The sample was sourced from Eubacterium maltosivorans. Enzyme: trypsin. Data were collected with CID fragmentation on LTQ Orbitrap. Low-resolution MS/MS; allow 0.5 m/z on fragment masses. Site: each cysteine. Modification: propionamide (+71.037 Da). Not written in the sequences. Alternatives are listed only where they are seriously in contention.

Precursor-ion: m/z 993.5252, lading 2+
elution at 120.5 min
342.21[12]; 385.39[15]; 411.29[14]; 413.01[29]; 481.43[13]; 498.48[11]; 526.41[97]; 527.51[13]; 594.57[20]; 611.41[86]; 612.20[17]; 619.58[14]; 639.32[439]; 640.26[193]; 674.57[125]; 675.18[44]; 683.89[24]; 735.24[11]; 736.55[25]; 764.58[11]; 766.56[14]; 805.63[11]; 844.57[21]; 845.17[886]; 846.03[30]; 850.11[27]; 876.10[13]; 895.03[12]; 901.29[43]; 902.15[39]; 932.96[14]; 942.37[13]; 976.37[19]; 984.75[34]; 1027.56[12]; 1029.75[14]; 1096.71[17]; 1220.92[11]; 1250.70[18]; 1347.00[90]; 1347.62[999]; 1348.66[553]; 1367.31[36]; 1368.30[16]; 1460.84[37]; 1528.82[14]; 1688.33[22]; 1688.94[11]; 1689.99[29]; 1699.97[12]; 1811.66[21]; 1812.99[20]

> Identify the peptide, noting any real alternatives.
ALLPMIPPEEEFPYAIR
Certainty: 0.99
Close rivals: none close

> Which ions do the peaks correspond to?
m/z 1347.62: y11
m/z 674.57: y11 2+
m/z 1460.84: y12
m/z 845.17: y14 2+
m/z 901.29: y15 2+
m/z 526.41: b5
m/z 639.32: b6
m/z 736.55: b7
m/z 1811.66: b16
m/z 611.41: a6
m/z 984.75: precursor-H2O 2+
m/z 527.51: b5 isotope
m/z 640.26: b6 isotope
m/z 1348.66: y11 isotope

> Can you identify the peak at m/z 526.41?
You are looking at b5 at m/z 526.41, which corresponds to the first 5 residues (ALLPM), charge 1+.